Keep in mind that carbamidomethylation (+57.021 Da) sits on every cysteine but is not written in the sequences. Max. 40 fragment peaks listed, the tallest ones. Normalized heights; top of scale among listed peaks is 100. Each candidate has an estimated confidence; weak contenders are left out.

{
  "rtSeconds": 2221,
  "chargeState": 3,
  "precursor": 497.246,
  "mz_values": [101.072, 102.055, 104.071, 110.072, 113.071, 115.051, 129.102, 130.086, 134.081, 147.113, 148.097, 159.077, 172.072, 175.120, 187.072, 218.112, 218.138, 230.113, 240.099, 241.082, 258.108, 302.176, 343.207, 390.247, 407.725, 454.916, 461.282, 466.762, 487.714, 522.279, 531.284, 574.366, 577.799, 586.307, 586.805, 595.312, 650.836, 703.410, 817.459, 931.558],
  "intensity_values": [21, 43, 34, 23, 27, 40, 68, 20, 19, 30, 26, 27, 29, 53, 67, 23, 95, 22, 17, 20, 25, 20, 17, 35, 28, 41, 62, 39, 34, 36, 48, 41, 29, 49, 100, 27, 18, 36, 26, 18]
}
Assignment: GGGEQETQELASKR (0.99)
Explained intensity: 62% | Cleavages seen: 10 of 13 | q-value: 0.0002 | Protein match: Transcriptional regulator protein Pur-beta (PURB, Q96QR8) | Taxon: Homo sapiens | Measured neutral mass: 1488.716 Da | Stretches of unproven order: T7-Q8, S12-K13
Fragment ions:
- y1, 175.120
- y3, 390.247
- y4, 461.282
- y5, 574.366
- y6, 703.410
- y8²⁺, 466.762
- y9²⁺, 531.284
- y10²⁺, 595.312
- b2, 115.051
- b3, 172.072
- y6-H2O²⁺, 343.207
- y7-NH3²⁺, 407.725
- y9-H2O²⁺, 522.279
- y10-H2O²⁺, 586.307
- y10-NH3²⁺, 586.805
- y11-H2O²⁺, 650.836
- AS internal, 159.077
- GE internal, 187.072
- TQ internal, 230.113
- EQ-H2O internal, 240.099
- EQ internal, 258.108
- Imm-Q, 101.072
- Imm-E, 102.055

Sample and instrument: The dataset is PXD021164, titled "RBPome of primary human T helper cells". The specimen is from Homo sapiens. Sample conditions: material: induced regulatory CD4+ T cells; treatment: UV crosslinking; extract: oligo-dT RNA interactome capture eluate, RNase treated. Protease used: trypsin. Spectra were recorded on Q Exactive HF using HCD fragmentation.